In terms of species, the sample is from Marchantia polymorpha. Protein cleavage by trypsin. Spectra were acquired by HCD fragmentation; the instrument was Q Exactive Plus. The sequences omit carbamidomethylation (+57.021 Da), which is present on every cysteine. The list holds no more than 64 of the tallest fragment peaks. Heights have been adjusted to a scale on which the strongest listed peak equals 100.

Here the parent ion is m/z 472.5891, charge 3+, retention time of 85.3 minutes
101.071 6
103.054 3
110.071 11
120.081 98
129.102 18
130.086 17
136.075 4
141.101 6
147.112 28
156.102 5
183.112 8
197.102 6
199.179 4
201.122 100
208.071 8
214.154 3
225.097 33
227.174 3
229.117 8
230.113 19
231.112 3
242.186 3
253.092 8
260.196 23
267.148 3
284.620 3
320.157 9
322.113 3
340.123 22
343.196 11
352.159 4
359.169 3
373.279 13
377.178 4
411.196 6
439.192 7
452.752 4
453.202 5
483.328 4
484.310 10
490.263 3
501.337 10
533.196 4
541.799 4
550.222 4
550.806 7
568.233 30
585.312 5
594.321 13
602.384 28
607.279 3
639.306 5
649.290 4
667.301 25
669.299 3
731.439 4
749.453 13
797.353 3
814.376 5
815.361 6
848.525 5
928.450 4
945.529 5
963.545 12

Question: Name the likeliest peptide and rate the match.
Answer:
#1 DLSHDVFTQILK	99%

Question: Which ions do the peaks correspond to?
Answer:
ion	m/z
y1	147.112
y2	260.196
y3	373.279
y4	501.337
y5	602.384
y6	749.453
y7	848.525
y8	963.545
y9(2+)	550.806
y10(2+)	594.321
b2	229.117
b4	453.202
b5	568.233
b5(2+)	284.620
b6	667.301
b7	814.376
y1-H2O	129.102
y1-NH3	130.086
y2-H2O	242.186
y4-H2O	483.328
y4-NH3	484.310
y6-H2O	731.439
y8-H2O	945.529
y9-H2O(2+)	541.799
y10-H2O(2+)	585.312
b5-H2O	550.222
b6-H2O	649.290
a2	201.122
a6	639.306
SH-CO internal	197.102
IL-CO internal	199.179
SH internal	225.097
IL internal	227.174
TQ internal	230.113
HD internal	253.092
SHD-H2O internal	322.113
SHD internal	340.123
TQI internal	343.196
HDV internal	352.159
FTQ-H2O internal	359.169
FTQ internal	377.178
SHDV internal	439.192
FTQI internal	490.263
imm(Q)	101.071
imm(H)	110.071
imm(F)	120.081

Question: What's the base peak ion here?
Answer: Assignment for m/z 201.122: a2, i.e. the first 2 residues (DL), charge 1+, minus CO.

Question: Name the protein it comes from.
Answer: FACT complex subunit SSRP1 (AXG93_2818s1100, A0A176VYG2), residues 321 to 332.

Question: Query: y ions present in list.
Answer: y1, y2, y3, y4, y5, y6, y7, y8, y9 and y10.